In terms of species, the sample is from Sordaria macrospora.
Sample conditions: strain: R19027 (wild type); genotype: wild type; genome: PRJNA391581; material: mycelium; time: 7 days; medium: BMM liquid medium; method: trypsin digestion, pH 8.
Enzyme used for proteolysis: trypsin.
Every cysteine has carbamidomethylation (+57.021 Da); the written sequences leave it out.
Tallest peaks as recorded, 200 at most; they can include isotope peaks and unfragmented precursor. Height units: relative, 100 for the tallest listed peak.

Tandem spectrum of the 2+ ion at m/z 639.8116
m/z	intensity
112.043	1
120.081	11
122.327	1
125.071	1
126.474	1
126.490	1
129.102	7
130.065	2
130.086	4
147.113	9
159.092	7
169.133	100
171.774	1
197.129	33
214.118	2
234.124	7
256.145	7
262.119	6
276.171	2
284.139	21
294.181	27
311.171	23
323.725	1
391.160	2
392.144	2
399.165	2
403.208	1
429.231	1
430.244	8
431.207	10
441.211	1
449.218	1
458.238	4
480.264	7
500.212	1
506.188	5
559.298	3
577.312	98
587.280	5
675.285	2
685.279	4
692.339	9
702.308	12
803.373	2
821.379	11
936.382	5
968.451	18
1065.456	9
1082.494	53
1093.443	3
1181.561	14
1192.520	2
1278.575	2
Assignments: y1 at 147.11, y2 at 294.18, y3 at 480.26, y4 at 577.31, y5 at 692.34, y6 at 821.38, y7 at 968.45, y8 at 1082.49, y9 at 1181.56, b2 at 197.13, b3 at 311.17, b4 at 458.24, b5 at 587.28, b6 at 702.31, y1-H2O at 129.10, y1-NH3 at 130.09, y2-H2O at 276.17, y4-H2O at 559.30, y6-H2O at 803.37, b4-NH3 at 441.21, b6-NH3 at 685.28, a2 at 169.13, a4 at 430.24, internal VN at 214.12, internal NF-CO at 234.12, internal PW-CO at 256.15, internal NF at 262.12, internal PW at 284.14, internal NFE at 391.16, internal FED at 392.14, internal DPW at 399.17, internal PWF at 431.21, internal NFED at 506.19, immonium F at 120.08, immonium W at 159.09
Call: PVNFEDPWFK (99%)
Modified residues: none
Molecular formula: C63H83N13O16
Monoisotopic mass: 1277.6081 Da
Explained intensity: 94%
Cleavages seen: 9 of 9
Protein: MKT1 protein (SMACR_02537, A0A8S8ZSS4)
Precursor neutral mass: 1277.609 Da